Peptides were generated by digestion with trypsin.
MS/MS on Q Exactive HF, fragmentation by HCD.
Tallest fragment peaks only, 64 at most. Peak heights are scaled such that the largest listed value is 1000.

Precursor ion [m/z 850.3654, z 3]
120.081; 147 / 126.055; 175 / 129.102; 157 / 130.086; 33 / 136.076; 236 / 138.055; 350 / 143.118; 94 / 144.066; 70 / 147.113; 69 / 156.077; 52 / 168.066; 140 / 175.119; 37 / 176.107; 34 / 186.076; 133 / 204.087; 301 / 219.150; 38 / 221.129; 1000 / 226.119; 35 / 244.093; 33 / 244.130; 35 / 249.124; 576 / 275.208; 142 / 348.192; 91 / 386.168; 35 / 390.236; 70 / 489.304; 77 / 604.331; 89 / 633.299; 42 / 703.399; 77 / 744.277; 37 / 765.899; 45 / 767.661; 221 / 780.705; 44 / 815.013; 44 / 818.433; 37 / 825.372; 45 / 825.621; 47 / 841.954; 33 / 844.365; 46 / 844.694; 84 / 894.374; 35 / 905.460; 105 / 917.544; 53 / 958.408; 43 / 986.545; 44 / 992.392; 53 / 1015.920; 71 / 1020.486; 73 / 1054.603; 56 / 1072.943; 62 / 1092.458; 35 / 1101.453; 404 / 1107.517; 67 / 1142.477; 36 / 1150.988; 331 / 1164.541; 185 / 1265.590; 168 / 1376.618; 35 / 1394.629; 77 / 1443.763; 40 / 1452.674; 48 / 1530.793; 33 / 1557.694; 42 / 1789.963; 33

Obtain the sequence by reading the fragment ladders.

With a charge of 3+, the precursor at m/z 850.3654 amounts to 2548.074 Da as a neutral molecule.

y ions in order from the C-terminus, measured from water plus a proton (19.018):
y1 147.113: +128.095 = K
y2 275.208: +128.095 = K
y3 390.236: +115.028 = D
y4 489.304: +99.068 = V
y5 604.331: +115.027 = D
y6 703.399: +99.068 = V
y7 818.433: +115.034 = D
y8 905.460: +87.027 = S
y9 1020.486: +115.026 = D
y10 1107.517: +87.031 = S
y11 1164.541: +57.024 = G
y12 1265.590: +101.049 = T
y13 1394.629: +129.039 = E
y14 1557.694: +163.065 = Y
Delta (MH+ - last y): 991.39 = a gap that this step does not resolve

Start at 1.007 (a proton) and follow the b series from the N-terminus:
b2 249.124: +248.117 = tentatively F + T, order unknown
b3 348.192: +99.068 = V
b? 992.392: +644.200 = a gap that this step does not resolve

These singly charged ions give only part of the sequence: [248.117 Da]V[644.200 Da]YETGSDSDVDVDKK.

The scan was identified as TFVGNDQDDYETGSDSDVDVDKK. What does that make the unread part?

Gap 248.117 -> TF (248.116)
Gap 644.200 -> GNDQDD (644.204)
Peptide mass: 2548.073 Da (calculated).

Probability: 99%
Interpreted peaks: 120.08 Imm-F, 129.10 y1-H2O+, 130.09 y1-NH3+, 136.08 Imm-Y, 147.11 y1+, 221.13 a2+, 244.09 internal DQ, 244.13 internal DK, 249.12 b2+, 275.21 y2+, 348.19 b3+, 386.17 internal VGND, 390.24 y3+, 489.30 y4+, 604.33 y5+, 633.30 y12++, 703.40 y6+, 767.66 y21+++, 818.43 y7+, 844.37 parent-H2O+++, 844.69 parent-NH3+++, 894.37 y16++, 905.46 y8+, 958.41 y17++, 992.39 b9+, 1015.92 y18++, 1020.49 y9+, 1072.94 y19++, 1092.46 y20-H2O++, 1101.45 y20++, 1107.52 y10+, 1142.48 y21-NH3++, 1150.99 y21++, 1164.54 y11+, 1265.59 y12+, 1376.62 y13-H2O+, 1394.63 y13+, 1557.69 y14+